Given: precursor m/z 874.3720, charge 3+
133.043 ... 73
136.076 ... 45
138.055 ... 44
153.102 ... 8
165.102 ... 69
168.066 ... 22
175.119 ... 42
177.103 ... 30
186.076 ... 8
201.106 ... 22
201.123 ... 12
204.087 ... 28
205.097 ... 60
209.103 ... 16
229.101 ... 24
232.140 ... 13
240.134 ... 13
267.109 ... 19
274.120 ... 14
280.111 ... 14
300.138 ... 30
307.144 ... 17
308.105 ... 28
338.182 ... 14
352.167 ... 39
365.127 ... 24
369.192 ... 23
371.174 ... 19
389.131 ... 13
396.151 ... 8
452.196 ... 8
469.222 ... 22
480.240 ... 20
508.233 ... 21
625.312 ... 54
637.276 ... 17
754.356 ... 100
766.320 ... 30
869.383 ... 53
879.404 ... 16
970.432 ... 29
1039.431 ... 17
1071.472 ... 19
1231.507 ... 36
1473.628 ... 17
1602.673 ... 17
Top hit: FGFC[Carbamidomethyl]PMAAHEEIC[Carbamidomethyl]TTN[Deamidated]EGVMYR
Confidence: 99%
Modified residues: carbamidomethylation on C4, carbamidomethylation on C13 and deamidation on N16
Elemental formula: C112H165N29O36S4
Calculated mass: 2620.0855 Da
Error: +3.3 ppm
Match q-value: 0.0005
From protein: Fibronectin (FN1, Q28377)
Protein positions: 458-479
Residues whose order the peaks leave open: F1-G2, C4-H9, E11-I12, G18-V19
Interpreted peaks:
175.12	y1
338.18	y2
469.22	y3
625.31	y5
754.36	y6
869.38	y7
970.43	y8
1071.47	y9
1231.51	y10
1473.63	y12
1602.67	y13
205.10	b2
352.17	b3
452.20	y3-17
177.10	a2
201.11	internal PM-28
209.10	internal AH
229.10	internal PM
267.11	internal HE
274.12	internal IC[Carbamidomethyl]
280.11	internal FC[Carbamidomethyl]-28
300.14	internal PMA
308.11	internal FC[Carbamidomethyl]
365.13	internal GFC[Carbamidomethyl]
371.17	internal PMAA
389.13	internal C[Carbamidomethyl]PM
396.15	internal HEE
508.23	internal PMAAH
637.28	internal PMAAHE
133.04	immonium C(cam)
136.08	immonium Y

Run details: Origin (species): Equus caballus. Sample details: material: synovial fluid; health: osteochondrosis; extract: ProteoMiner low-abundance protein enrichment, on-bead tryptic digest. Protease for the digest: trypsin. Spectrometer: Q Exactive.